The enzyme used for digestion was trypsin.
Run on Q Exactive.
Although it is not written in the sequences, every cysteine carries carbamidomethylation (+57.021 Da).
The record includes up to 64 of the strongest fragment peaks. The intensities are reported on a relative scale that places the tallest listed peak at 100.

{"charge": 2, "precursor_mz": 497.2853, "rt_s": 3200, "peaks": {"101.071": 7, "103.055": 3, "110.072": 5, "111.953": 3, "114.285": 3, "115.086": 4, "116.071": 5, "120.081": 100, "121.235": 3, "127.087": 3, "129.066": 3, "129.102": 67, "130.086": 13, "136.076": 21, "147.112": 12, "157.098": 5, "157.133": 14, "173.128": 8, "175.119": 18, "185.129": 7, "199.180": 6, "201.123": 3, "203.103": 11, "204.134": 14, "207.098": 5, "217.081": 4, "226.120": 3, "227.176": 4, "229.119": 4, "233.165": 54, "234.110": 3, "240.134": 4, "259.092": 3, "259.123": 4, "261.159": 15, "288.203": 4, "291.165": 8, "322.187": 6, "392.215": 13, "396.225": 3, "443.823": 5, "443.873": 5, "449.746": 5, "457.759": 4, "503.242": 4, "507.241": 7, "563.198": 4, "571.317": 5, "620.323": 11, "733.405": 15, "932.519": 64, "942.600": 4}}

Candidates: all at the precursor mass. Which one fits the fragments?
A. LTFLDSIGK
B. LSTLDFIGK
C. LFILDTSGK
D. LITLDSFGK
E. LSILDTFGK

C, which is LFILDTSGK. The counts of b and y ions that match are 2 for A, 3 for B, 8 for C, 3 for D and 3 for E.

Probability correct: 99%
Explained peaks: y1 +K (147.112); y2 +G (204.134); y3 +S (291.165); y4 +T (392.215); y5 +D (507.241); y6 +L (620.323); y7 +I (733.405); b2 +LF (261.159); y1-H2O (129.102); y1-NH3 (130.086); a2 (233.165); internal IL-CO (199.180); internal LD-CO (201.123); internal DT (217.081); internal IL (227.176); internal LD (229.119); Imm-F (120.081)